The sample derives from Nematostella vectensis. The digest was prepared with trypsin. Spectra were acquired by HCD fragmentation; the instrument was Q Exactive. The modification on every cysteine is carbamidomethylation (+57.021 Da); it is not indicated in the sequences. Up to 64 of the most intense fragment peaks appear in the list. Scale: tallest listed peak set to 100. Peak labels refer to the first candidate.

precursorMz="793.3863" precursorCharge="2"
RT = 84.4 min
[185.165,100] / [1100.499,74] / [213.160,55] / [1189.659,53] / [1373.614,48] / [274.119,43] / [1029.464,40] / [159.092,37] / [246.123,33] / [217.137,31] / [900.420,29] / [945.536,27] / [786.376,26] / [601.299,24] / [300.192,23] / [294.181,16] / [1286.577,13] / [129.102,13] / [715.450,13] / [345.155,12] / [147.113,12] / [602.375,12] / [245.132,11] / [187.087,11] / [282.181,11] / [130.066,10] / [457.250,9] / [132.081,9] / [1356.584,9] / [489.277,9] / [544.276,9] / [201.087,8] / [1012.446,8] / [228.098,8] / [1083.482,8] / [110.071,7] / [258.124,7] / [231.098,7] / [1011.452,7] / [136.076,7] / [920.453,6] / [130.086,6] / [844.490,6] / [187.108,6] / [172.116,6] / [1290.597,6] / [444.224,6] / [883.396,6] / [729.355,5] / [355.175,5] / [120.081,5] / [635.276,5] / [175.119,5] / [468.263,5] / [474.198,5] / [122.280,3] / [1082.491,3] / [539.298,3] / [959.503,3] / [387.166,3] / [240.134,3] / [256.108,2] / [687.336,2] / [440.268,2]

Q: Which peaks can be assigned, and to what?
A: {"a2": 185.17, "y10": 1100.50, "b2": 213.16, "y12": 1373.61, "internal SW": 274.12, "y9": 1029.46, "imm. W": 159.09, "internal SW-28": 246.12, "y8": 900.42, "y7": 786.38, "y5": 601.30, "b3": 300.19, "y2": 294.18, "y11": 1286.58, "y1-18": 129.10, "internal SWA": 345.16, "y1": 147.11, "b3-18": 282.18, "y12-17": 1356.58, "y4": 544.28, "internal AE": 201.09, "y9-17": 1012.45, "y10-17": 1083.48, "internal WA": 258.12, "y9-18": 1011.45, "imm. Y": 136.08, "y1-17": 130.09, "internal VS": 187.11, "internal VSWA": 444.22, "y8-17": 883.40, "y6": 729.36, "imm. F": 120.08, "y11-17^2": 635.28, "b4-18": 468.26, "internal SWAE": 474.20, "y10-18": 1082.49, "b5-18": 539.30, "internal WAE": 387.17, "internal SW-18": 256.11}

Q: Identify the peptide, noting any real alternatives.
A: IVSWAENGQGSYFK (almost certain, 99%)

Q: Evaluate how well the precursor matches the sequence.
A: Calc. m/z 793.3859, error +0.5 ppm.

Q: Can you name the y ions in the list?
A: y1, y2, y4, y5, y6, y7, y8, y9, y10, y11 and y12.

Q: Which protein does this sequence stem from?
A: Actin-interacting protein 1 (NEMVEDRAFT_v1g164461, A7RZB4), residues 348 to 361.